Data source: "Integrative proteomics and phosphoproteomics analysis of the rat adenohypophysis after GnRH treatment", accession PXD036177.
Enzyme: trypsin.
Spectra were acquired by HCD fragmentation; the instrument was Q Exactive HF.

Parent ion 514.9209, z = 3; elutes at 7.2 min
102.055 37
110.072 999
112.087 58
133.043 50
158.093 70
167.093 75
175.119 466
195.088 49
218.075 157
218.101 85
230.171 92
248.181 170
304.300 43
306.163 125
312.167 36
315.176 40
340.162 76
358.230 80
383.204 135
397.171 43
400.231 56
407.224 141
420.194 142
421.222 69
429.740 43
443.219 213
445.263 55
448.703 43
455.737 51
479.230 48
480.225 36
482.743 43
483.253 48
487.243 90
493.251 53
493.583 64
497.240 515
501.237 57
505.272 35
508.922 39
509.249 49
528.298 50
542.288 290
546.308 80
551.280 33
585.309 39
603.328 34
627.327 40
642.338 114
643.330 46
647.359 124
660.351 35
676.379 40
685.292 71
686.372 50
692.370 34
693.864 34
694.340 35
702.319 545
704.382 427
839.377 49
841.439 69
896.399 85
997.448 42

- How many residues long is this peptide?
  Length: 11 residues.

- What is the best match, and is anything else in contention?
  (+229.16)-QSTTGHC(+57.02)VHMR (prob. 0.99)

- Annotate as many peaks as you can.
  175.119: y1
306.163: y2
443.219: y3
542.288: y4
702.319: y5
839.377: y6
420.194: y6^2+
896.399: y7
448.703: y7^2+
997.448: y8
358.230: b1
445.263: b2
546.308: b3
647.359: b4
704.382: b5
841.439: b6
421.222: b6^2+
501.237: b7^2+
158.093: y1-NH3
685.292: y5-NH3
528.298: b3-H2O
686.372: b5-H2O
676.379: a5
508.922: precursor-H2O^3+
509.249: precursor-NH3^3+
167.093: int(GH-CO)
195.088: int(GH)
110.072: Imm-H
112.087: Imm-R-NH3
133.043: Imm-C(cam)
230.171: cleaved tag